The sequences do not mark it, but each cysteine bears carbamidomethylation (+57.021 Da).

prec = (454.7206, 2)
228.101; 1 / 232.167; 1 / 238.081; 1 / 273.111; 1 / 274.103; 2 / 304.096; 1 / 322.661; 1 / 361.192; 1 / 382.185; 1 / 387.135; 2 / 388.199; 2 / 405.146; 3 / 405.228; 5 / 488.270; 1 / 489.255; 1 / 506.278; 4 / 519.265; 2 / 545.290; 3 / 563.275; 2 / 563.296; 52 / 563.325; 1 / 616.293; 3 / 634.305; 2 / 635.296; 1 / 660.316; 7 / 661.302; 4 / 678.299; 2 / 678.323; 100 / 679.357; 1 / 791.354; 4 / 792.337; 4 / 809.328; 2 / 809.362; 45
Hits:
* VMDGTMVR (very high, 99%)
Elemental formula: C36H65N11O12S2
Mass error: +1.2 ppm
Matched intensity: 89%
Taxon: Brucella abortus
Identified fragments:
- y3, 405.228
- y4, 506.278
- y5, 563.296
- y6, 678.323
- y7, 809.362
- y3-NH3, 388.199
- y5-H2O, 545.290
- y6-H2O, 660.316
- y6-NH3, 661.302
- y7-H2O, 791.354
- y7-NH3, 792.337
- int. DGT, 274.103
- int. MDG, 304.096
- int. MDGT, 405.146

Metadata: The sample derives from Brucella abortus. The sample: material: cell lysate; extract: Strep-tag affinity pull-down of MpcA (MagStrep XT beads). The digest was prepared with trypsin. For these measurements the instrument was timsTOF Pro.